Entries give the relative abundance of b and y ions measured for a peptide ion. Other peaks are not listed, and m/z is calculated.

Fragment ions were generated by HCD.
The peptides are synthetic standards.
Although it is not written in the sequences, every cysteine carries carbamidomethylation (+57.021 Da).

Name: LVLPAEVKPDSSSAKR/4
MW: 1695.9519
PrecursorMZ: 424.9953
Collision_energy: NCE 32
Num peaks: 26
175.1190 8 y1
213.1598 24 b2
231.1452 1 y4(2+)
274.6612 1 y5(2+)
303.2139 2 y2
318.1772 4 y6(2+)
326.2438 1 b3
374.2510 2 y3
375.6907 1 y7(2+)
424.2170 14 y8(2+)
425.5615 3 y12(3+)
457.9124 100 y13(3+)
461.2831 5 y4
488.2645 11 y9(2+)
495.6071 5 y14(3+)
537.7988 7 y10(2+)
548.3151 4 y5
602.3200 12 y11(2+)
635.3471 12 y6
637.8386 43 y12(2+)
686.3650 26 y13(2+)
750.3741 5 y7
847.4268 48 y8
975.5218 6 y9
1074.5902 2 y10
1203.6328 1 y11

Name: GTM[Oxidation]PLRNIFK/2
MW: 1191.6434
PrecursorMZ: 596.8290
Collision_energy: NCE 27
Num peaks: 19
147.1128 54 y1
159.0764 7 b2
294.1812 54 y2
306.1118 12 b3
393.7000 6 b7(2+)
407.2653 4 y3
444.2767 21 y7(2+)
450.2420 24 b8(2+)
517.7944 49 y8(2+)
521.3082 6 y4
523.7762 8 b9(2+)
568.3182 15 y9(2+)
672.3497 5 b6
677.4093 11 y5
786.3927 15 b7
887.5461 100 y7
899.4767 64 b8
1034.5815 8 y8
1046.5452 56 b9

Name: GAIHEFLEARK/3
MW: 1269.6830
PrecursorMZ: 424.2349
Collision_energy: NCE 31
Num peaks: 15
129.0659 13 b2
147.1128 100 y1
242.1499 19 b3
374.2510 30 y3
379.2088 15 b4
446.7480 21 y7(2+)
449.2269 15 b8(2+)
503.2936 48 y4
508.2514 15 b5
515.2775 48 y8(2+)
571.8195 17 y9(2+)
607.3380 18 y10(2+)
655.3198 32 b6
763.4461 16 y6
892.4887 18 y7

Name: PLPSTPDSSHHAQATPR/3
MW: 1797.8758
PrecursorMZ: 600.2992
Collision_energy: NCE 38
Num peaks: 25
175.1190 10 y1
211.1441 31 b2
272.1717 19 y2
373.2194 9 y3
390.7092 18 y7(2+)
444.2565 14 y4
459.2386 14 y8(2+)
502.7547 7 y9(2+)
546.2707 31 y10(2+)
572.3151 33 y5
603.7842 16 y11(2+)
643.3522 67 y6
652.3105 100 y12(2+)
678.3206 9 b13(2+)
702.8344 18 y13(2+)
746.3504 15 y14(2+)
780.4111 65 y7
794.8768 15 y15(2+)
795.3883 14 b8
917.4700 19 y8
1004.5021 12 y9
1091.5341 15 y10
1206.5610 7 y11
1303.6138 25 y12
1491.6935 2 y14

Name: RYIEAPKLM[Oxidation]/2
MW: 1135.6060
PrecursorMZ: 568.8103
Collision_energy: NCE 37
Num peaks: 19
166.0532 40 y1
279.1373 28 y2
281.6528 2 b4(2+)
317.1714 2 b5(2+)
320.1717 2 b2
365.6978 1 b6(2+)
407.2323 4 y3
429.7452 2 b7(2+)
433.2558 5 b3
486.2873 27 b8(2+)
504.2850 9 y4
562.2984 51 b4
575.3221 2 y5
633.3355 100 b5
704.3647 1 y6
730.3882 7 b6
817.4488 1 y7
858.4832 42 b7
971.5673 3 b8

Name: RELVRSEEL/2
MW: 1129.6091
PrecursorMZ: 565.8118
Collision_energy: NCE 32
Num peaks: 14
132.1019 22 y1
261.1445 8 y2
286.1510 12 b2
327.7059 42 b5(2+)
371.2219 13 b6(2+)
399.2350 13 b3
435.7432 67 b7(2+)
498.3035 32 b4
500.2645 100 b8(2+)
633.3203 7 y5
654.4045 3 b5
732.3887 19 y6
845.4727 39 y7
974.5153 48 y8

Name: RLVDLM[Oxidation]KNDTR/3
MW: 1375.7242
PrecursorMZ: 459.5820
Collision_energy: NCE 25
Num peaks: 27
175.1190 3 y1
242.6475 1 b4(2+)
253.1219 1 y4(2+)
270.1924 1 b2
276.1666 100 y2
299.1896 1 b5(2+)
317.1694 7 y5(2+)
369.2609 3 b3
372.7073 2 b6(2+)
390.6871 7 y6(2+)
391.1936 7 y3
436.7548 2 b7(2+)
447.2291 43 y7(2+)
484.2878 55 b4
493.7762 4 b8(2+)
504.7426 1 y8(2+)
505.2365 28 y4
551.2897 87 b9(2+)
597.3719 22 b5
601.8135 1 b10(2+)
610.8188 2 y10(2+)
633.3315 17 y5
744.4073 12 b6
780.3669 1 y6
872.5023 1 b7
1008.4778 1 y8
1107.5463 1 y9

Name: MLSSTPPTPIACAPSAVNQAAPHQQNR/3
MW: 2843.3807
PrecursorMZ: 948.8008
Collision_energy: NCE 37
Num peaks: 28
175.1190 16 y1
245.1318 33 b2
289.1619 5 y2
332.1638 18 b3
341.6726 9 y5(2+)
390.1990 16 y6(2+)
417.2205 8 y3
419.1959 3 b4
425.7176 4 y7(2+)
545.2791 15 y4
582.2869 3 y10(2+)
682.3380 8 y5
759.3820 6 y14(2+)
779.3907 100 y6
850.4278 35 y7
910.4344 3 y17(2+)
921.4650 27 y8
1015.5029 8 y19(2+)
1049.5236 9 y9
1163.0795 26 y22(2+)
1163.5664 58 y10
1262.6349 8 y11
1278.6204 3 b25(2+)
1420.7040 4 y13
1517.7567 34 y14
1588.7938 7 y15
1748.8246 5 y16
1819.8617 3 y17

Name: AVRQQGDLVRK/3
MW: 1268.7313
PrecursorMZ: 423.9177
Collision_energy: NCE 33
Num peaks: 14
147.1128 100 y1
171.1128 23 b2
228.1399 19 b4(2+)
258.1868 42 y4(2+)
303.2139 22 y2
315.7003 13 y5(2+)
402.2823 75 y3
455.2725 35 b4
515.3664 65 y4
550.3202 88 y9(2+)
599.8544 39 y10(2+)
630.3933 33 y5
687.4148 58 y6
755.3795 46 b7